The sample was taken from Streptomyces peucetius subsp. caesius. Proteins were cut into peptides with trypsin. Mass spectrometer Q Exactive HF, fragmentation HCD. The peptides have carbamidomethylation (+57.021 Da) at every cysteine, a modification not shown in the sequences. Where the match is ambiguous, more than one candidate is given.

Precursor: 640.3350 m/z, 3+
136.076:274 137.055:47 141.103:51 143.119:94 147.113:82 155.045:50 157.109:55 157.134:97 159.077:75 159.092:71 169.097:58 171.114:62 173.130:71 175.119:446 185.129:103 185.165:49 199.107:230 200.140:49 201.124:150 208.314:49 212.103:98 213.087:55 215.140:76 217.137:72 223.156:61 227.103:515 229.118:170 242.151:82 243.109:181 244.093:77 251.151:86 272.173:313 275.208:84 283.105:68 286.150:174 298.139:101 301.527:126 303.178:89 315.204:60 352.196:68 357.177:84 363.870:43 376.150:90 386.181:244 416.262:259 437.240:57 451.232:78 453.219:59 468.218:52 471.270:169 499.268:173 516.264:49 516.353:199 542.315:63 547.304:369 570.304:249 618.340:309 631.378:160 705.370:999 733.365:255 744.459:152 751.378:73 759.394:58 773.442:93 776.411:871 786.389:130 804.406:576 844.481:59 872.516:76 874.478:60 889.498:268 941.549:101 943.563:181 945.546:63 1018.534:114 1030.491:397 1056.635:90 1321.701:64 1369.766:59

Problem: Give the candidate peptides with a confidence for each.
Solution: FTHLAYAPEIASAMLQR
Confidence: 99%

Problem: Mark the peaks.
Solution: immonium Y = 136.076, int AP-CO = 141.103, y1-H2O = 157.109, int LA-CO = 157.134, int AS = 159.077, int AP = 169.097, y1 = 175.119, int LA = 185.129, int PE-CO = 199.107, int HL-CO = 223.156, int PE = 227.103, int LQ = 242.151, int HL = 251.151, y2-NH3 = 286.150, int APE = 298.139, y2 = 303.178, int THL = 352.196, b3 = 386.181, y3 = 416.262, b8++ = 451.232, a4 = 471.270, b4 = 499.268, y4 = 547.304, b5 = 570.304, y5 = 618.340, y6 = 705.370, b6 = 733.365, y7 = 776.411, b7-H2O = 786.389, b7 = 804.406, y8 = 889.498, y9 = 1018.534, b9 = 1030.491

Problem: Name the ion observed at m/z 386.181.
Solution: The signal at m/z 386.181 is annotated b3: the first 3 residues (FTH), charge 1+.